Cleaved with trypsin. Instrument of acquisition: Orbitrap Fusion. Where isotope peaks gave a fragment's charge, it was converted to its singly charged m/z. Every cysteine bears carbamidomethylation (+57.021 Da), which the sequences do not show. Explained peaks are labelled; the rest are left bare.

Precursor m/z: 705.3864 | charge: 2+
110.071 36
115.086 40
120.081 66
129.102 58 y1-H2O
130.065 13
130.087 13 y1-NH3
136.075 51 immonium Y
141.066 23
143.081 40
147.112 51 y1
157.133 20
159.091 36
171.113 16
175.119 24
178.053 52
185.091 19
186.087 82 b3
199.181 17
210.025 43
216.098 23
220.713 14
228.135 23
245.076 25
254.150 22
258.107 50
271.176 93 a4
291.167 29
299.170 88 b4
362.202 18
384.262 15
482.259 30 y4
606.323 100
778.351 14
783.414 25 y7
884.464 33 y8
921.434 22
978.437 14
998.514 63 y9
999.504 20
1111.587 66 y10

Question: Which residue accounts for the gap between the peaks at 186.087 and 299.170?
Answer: The spacing comes out at 113.083. That corresponds to leucine or isoleucine (L/I), residue mass 113.084.

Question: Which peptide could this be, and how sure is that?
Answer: GGAIINTTSITAYK
Assignment confidence: 0.99

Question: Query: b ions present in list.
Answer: b3 and b4.